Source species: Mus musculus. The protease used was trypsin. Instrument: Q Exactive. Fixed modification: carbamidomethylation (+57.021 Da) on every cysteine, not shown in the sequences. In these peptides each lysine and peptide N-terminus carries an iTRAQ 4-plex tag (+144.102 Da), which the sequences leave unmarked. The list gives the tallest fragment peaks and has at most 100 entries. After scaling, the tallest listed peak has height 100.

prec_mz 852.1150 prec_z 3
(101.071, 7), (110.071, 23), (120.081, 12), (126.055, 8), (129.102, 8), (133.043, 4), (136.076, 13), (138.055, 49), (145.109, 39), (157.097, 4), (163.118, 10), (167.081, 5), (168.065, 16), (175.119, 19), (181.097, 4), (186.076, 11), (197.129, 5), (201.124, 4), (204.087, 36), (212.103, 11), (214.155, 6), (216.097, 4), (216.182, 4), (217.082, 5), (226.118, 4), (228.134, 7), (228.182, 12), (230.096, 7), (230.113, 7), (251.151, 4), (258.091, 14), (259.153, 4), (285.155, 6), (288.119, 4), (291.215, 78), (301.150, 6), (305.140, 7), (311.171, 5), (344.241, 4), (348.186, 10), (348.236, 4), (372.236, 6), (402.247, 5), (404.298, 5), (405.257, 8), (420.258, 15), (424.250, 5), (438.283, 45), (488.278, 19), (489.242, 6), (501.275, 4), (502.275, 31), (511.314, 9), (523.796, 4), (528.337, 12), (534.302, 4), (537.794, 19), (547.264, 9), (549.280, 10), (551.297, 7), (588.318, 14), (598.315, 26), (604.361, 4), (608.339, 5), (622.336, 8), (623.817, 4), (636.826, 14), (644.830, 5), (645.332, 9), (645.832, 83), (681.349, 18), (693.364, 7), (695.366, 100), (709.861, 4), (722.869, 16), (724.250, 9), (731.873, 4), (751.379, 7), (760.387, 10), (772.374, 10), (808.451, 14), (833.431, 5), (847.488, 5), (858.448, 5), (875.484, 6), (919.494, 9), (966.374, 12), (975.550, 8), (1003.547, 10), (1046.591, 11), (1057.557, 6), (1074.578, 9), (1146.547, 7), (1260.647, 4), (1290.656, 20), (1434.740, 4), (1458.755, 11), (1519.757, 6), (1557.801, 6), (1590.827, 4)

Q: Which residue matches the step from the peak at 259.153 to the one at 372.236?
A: Peak-to-peak difference 113.083; matches leucine or isoleucine (L/I), residue mass 113.084.

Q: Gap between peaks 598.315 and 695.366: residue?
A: The interval measures 97.051 and matches proline (P), residue mass 97.053.

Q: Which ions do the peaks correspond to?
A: Imm-Q (101.07), Imm-F (120.08), int(GV-28) (129.10), Imm-C(cam) (133.04), Imm-Y (136.08), cleaved tag (145.11), int(GV) (157.10), int(ATG-18) (212.10), int(TD) (217.08), int(VQ) (228.13), int(PC-28) (230.10), int(ATG) (230.11), int(PC) (258.09), b_2 (259.15), int(GVQ) (285.16), int(ATD) (288.12), y_1 (291.22), int(QAT) (301.15), a_3 (344.24), y_4^2+ (348.19), b_3 (372.24), y_2 (438.28), b_8^2+ (502.28), b_4-17 (511.31), b_4 (528.34), b_9^2+ (537.79), b_10^2+ (588.32), y_3 (598.32), b_11-18^2+ (636.83), b_11^2+ (645.83), b_12^2+ (681.35), y_4 (695.37), b_13-18^2+ (722.87), b_13^2+ (731.87), b_14-18^2+ (751.38), b_14^2+ (760.39), y_5 (808.45), a_7 (847.49), b_7 (875.48), a_8 (975.55), b_8 (1003.55), a_9 (1046.59), b_9-17 (1057.56), b_9 (1074.58), b_11 (1290.66), b_14 (1519.76)

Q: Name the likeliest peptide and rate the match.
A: GGIRPSYQATDATGVQLPCFK
Probability correct: 99%

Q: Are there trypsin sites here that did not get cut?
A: No missed cleavages.